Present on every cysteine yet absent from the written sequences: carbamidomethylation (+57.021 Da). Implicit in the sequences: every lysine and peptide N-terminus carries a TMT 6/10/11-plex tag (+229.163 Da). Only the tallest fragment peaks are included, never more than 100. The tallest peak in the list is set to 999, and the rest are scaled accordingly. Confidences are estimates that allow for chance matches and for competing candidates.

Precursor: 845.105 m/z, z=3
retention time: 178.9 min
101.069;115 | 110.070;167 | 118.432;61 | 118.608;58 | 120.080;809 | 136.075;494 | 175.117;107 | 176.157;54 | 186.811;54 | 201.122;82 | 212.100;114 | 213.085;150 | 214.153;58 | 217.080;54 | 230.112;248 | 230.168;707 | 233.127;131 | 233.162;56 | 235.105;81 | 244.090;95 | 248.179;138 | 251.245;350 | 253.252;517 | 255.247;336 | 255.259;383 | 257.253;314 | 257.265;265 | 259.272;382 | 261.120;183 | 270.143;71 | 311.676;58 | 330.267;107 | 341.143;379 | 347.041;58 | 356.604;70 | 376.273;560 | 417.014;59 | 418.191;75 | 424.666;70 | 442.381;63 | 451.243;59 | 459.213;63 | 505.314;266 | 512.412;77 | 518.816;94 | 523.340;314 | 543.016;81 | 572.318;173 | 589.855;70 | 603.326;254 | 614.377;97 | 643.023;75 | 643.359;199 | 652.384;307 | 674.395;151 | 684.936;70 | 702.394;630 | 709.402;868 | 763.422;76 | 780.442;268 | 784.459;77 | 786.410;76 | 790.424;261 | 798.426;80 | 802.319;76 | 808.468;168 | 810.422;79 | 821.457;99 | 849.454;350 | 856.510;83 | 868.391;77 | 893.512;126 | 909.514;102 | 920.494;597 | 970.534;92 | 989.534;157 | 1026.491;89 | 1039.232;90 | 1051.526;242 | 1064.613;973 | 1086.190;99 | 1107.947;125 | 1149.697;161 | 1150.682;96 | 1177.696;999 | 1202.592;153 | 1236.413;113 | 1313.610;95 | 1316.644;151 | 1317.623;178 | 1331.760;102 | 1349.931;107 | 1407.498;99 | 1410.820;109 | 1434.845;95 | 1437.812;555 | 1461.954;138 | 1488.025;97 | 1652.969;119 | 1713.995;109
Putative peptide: ATSNVFAMFDQAQIQEFK (prob. 0.99)
PTMs: only the fixed ones; Explained intensity: 28%; Bond coverage: 11 of 17; Protein's organism: Mytilus galloprovincialis; Measured neutral mass: 2532.293 Da
Annotated peaks: immonium Q = 101.07, immonium F = 120.08, cleaved tag = 230.17, y1 = 376.27, y2 = 523.34, b4 = 603.33, y3 = 652.38, a5 = 674.40, b5 = 702.39, y4-NH3 = 763.42, y4 = 780.44, b6 = 849.45, y5 = 893.51, b7 = 920.49, b8 = 1051.53, b10 = 1313.61

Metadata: The sample originates from Mytilus galloprovincialis. Enzyme used for proteolysis: trypsin. Measured on LTQ Orbitrap Elite.